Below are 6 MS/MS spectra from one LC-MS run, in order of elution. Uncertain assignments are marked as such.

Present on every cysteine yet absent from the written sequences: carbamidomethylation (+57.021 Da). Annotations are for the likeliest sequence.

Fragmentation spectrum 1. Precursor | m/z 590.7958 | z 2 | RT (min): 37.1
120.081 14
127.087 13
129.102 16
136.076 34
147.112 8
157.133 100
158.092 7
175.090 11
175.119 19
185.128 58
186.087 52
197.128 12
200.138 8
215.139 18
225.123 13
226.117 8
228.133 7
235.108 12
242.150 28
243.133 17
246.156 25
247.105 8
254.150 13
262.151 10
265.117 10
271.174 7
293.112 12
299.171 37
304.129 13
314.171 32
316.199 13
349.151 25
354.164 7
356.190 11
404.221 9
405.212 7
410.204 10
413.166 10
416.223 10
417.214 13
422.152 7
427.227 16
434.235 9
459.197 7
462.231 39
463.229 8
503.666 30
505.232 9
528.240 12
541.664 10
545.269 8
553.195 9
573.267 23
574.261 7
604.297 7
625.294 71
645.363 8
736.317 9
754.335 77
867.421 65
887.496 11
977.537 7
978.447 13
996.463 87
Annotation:
m/z 157.13: a_2
m/z 996.46: y_8
m/z 754.34: y_6
m/z 625.29: y_5
m/z 867.42: y_7
m/z 185.13: b_2
m/z 462.23: y_4
m/z 136.08: imm(Y)
m/z 314.17: b_3
m/z 246.16: y_2
m/z 175.12: y_1
m/z 215.14: int IQ(deam)-28
m/z 243.13: int IQ(deam)
m/z 978.45: y_8-18
m/z 293.11: int EY
m/z 265.12: int EY-28
m/z 158.09: y_1-17
Peptide call: AIQ(deam)LEYSEAR
How sure: almost certain, 99%

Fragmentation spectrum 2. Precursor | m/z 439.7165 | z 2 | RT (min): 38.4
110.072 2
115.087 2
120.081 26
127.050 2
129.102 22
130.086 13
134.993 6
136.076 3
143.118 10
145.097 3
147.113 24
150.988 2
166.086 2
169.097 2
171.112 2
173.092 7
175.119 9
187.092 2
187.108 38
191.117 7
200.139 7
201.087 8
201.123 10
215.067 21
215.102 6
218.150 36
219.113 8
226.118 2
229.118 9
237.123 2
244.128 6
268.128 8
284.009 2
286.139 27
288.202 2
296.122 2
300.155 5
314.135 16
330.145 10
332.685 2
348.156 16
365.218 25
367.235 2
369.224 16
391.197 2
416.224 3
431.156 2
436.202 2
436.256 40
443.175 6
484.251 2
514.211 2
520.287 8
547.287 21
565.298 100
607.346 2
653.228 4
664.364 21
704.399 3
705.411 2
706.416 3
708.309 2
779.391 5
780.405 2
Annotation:
m/z 565.30: y_5
m/z 436.26: y_4
m/z 187.11: int DV-28
m/z 218.15: y_2
m/z 286.14: a_3
m/z 120.08: imm(F)
m/z 365.22: y_3
m/z 147.11: y_1
m/z 129.10: y_1-18
m/z 664.36: y_6
m/z 547.29: y_5-18
m/z 215.07: b_2
m/z 348.16: int EAF
m/z 314.14: b_3
m/z 130.09: y_1-17
m/z 330.15: int EAF-18
m/z 201.12: y_2-17
m/z 229.12: int VE
m/z 201.09: int EA
m/z 219.11: int AF
m/z 200.14: y_2-18
m/z 191.12: int AF-28
m/z 173.09: int EA-28
m/z 443.18: b_4
m/z 215.10: int DV
m/z 300.16: int VEA
m/z 779.39: y_7
m/z 332.69: y_6(2+)
m/z 296.12: b_3-18
m/z 514.21: b_5
Peptide call: (ac)-GDVEAFAK
How sure: almost certain, 99%

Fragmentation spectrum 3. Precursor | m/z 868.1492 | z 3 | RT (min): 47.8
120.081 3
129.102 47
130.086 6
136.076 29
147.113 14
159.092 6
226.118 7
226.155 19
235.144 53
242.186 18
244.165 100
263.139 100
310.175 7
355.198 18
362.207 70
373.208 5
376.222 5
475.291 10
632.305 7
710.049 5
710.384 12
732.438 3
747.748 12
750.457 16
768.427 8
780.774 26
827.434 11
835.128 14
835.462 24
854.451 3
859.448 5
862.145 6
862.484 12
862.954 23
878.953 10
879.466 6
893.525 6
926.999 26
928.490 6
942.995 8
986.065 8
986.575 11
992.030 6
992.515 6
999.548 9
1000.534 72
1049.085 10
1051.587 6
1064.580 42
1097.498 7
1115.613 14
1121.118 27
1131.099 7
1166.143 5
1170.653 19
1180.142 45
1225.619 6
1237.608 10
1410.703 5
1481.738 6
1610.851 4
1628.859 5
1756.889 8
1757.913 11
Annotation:
m/z 263.14: b_2
m/z 244.17: y_2
m/z 1000.53: y_16(2+)
m/z 362.21: b_3
m/z 235.14: a_2
m/z 129.10: y_1-18
m/z 1180.14: b_19(2+)
m/z 1064.58: y_17(2+)
m/z 136.08: imm(Y)
m/z 1121.12: y_18(2+)
m/z 780.77: y_19(3+)
m/z 927.00: y_15(2+)
m/z 835.46: y_20(3+) iso1
m/z 862.95: y_14(2+)
m/z 1170.65: y_19(2+)
m/z 226.16: y_2-18
m/z 242.19: int LK
m/z 355.20: y_3-18
m/z 750.46: b_6
m/z 1115.61: b_18(2+)
m/z 147.11: y_1
m/z 835.13: y_20(3+)
m/z 862.48: precursor-17(3+)
m/z 747.75: y_18(3+)
m/z 827.43: y_13(2+)
m/z 986.58: b_16(2+) iso1
m/z 475.29: b_4
m/z 986.07: b_16(2+)
m/z 632.31: y_5
m/z 992.03: y_16-17(2+)
m/z 1051.59: b_17(2+)
m/z 130.09: y_1-17
m/z 159.09: imm(W)
m/z 862.15: precursor-18(3+)
m/z 1225.62: y_9
m/z 373.21: y_3
m/z 376.22: int YVL
m/z 732.44: b_6-18
m/z 120.08: imm(F)
Peptide call: VYVLKFKAGSKRLFFWMQEPK
How sure: almost certain, 99%

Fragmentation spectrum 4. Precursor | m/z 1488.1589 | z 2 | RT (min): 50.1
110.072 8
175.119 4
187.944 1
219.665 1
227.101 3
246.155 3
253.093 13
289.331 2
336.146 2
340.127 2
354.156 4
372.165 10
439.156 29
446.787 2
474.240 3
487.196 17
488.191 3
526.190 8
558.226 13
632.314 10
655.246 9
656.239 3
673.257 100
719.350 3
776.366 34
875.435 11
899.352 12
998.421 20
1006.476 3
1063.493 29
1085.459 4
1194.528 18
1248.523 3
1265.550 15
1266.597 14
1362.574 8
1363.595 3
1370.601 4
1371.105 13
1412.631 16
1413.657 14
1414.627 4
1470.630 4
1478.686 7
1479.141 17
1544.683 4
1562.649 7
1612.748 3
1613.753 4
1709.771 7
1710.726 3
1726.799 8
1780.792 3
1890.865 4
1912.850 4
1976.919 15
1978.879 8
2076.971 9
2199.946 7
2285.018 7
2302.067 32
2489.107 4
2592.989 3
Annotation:
m/z 673.26: b_6
m/z 776.37: y_8
m/z 2302.07: y_22
m/z 439.16: int HDAD
m/z 1063.49: y_11
m/z 998.42: b_9
m/z 1194.53: y_12
m/z 487.20: b_4
m/z 1479.14: precursor-17(2+)
m/z 1412.63: y_14
m/z 1976.92: y_19
m/z 1265.55: y_13
m/z 558.23: b_5
m/z 1371.11: y_26(2+) iso1
m/z 253.09: int HD
m/z 899.35: b_8
m/z 875.44: y_9
m/z 632.31: y_6
m/z 372.17: b_3
m/z 655.25: b_6-18
m/z 1362.57: b_12
m/z 1726.80: y_17
m/z 110.07: imm(H)
m/z 1709.77: b_15
m/z 2285.02: y_22-17
m/z 1562.65: b_14
m/z 1370.60: y_26(2+)
m/z 1613.75: y_16 iso1
m/z 175.12: y_1
m/z 1544.68: b_14-18
m/z 1085.46: b_10
m/z 354.16: b_3-18
m/z 719.35: y_7
m/z 1248.52: b_11
m/z 474.24: y_4
m/z 1612.75: y_16
m/z 1006.48: y_10
m/z 1780.79: b_16
m/z 227.10: int PE
m/z 246.16: y_2
m/z 340.13: int SHD
Peptide call: FSHDADPEVSYNSIFAMGMVGSGTNNAR at M+1
How sure: highly likely, 90%

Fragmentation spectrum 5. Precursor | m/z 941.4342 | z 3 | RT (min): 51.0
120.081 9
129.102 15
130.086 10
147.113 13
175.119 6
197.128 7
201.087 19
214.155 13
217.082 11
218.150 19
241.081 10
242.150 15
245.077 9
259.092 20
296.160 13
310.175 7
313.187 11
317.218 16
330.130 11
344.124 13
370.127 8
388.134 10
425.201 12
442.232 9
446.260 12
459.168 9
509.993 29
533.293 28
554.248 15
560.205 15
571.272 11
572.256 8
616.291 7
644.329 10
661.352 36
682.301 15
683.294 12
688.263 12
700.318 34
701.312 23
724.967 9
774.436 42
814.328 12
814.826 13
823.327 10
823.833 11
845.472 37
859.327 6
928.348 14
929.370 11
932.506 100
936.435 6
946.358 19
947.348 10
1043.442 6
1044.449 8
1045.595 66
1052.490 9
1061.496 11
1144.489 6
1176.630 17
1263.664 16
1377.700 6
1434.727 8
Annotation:
m/z 932.51: y_9
m/z 1045.60: y_10
m/z 774.44: y_7
m/z 845.47: y_8
m/z 661.35: y_6
m/z 700.32: b_6
m/z 533.29: y_5
m/z 259.09: int EE
m/z 201.09: int AE
m/z 218.15: y_2
m/z 1176.63: y_11
m/z 1263.66: y_12
m/z 317.22: y_3
m/z 242.15: b_2
m/z 129.10: y_1-18
m/z 554.25: b_5-17
m/z 682.30: b_6-18
m/z 560.21: int PMDTD
m/z 147.11: y_1
m/z 214.16: a_2
m/z 296.16: b_3-17
m/z 425.20: b_4-17
m/z 683.29: b_6-17
m/z 688.26: int PMDTDQ
m/z 446.26: y_4
m/z 217.08: int DT
m/z 571.27: b_5
m/z 330.13: int AEE
m/z 313.19: b_3
m/z 1061.50: y_20(2+)
m/z 644.33: y_6-17
m/z 241.08: int EE-18
m/z 388.13: int EEE
m/z 130.09: y_1-17
m/z 442.23: b_4
m/z 1052.49: y_20-18(2+)
m/z 1434.73: y_14
m/z 370.13: int EEE-18
m/z 1044.45: b_9 iso1
m/z 1377.70: y_13
m/z 1144.49: b_10
m/z 1043.44: b_9
Peptide call: QLAEEEPMDTDQGNSMLSAIQSEVAK at M+1
How sure: highly likely, 90%

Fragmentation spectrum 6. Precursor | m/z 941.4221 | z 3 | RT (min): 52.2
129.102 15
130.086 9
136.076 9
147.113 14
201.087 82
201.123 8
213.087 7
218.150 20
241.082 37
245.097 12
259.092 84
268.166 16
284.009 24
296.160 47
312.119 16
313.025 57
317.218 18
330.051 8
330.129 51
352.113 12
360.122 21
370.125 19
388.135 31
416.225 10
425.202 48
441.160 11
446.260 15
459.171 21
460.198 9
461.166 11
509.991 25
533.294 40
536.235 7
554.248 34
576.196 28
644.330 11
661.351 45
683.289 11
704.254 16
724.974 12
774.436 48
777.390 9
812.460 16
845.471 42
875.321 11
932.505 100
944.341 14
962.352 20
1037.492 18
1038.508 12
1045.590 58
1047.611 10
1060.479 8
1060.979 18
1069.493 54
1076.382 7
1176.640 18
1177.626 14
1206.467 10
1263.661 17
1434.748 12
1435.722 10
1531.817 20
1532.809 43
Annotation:
m/z 932.51: y_9
m/z 1045.59: y_10
m/z 330.13: int AEE
m/z 425.20: b_4-18
m/z 774.44: y_7
m/z 296.16: b_3-18
m/z 661.35: y_6
m/z 845.47: y_8
m/z 533.29: y_5
m/z 554.25: b_5-18
m/z 388.14: int EEE
m/z 459.17: int AEEE
m/z 218.15: y_2
m/z 370.13: int EEE-18
m/z 1176.64: y_11
m/z 317.22: y_3
m/z 1263.66: y_12
m/z 312.12: int AEE-18
m/z 129.10: y_1-18
m/z 446.26: y_4
m/z 147.11: y_1
m/z 683.29: b_6-18
m/z 644.33: y_6-17
m/z 130.09: y_1-17
m/z 201.12: y_2-17
Peptide call: Q(deam)LAEEEPMDTDQGNSMLSAIQSEVAK
How sure: more likely than not, 80%
Next best: QLAEEEPMDTDQGN(deam)SMLSAIQSEVAK (less likely, 5%); anything else (less likely, 15%)
The doubt is over which residue is modified.

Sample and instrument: Organism: Homo sapiens. The proteins underwent trypsin digestion. Fragmentation was done with HCD.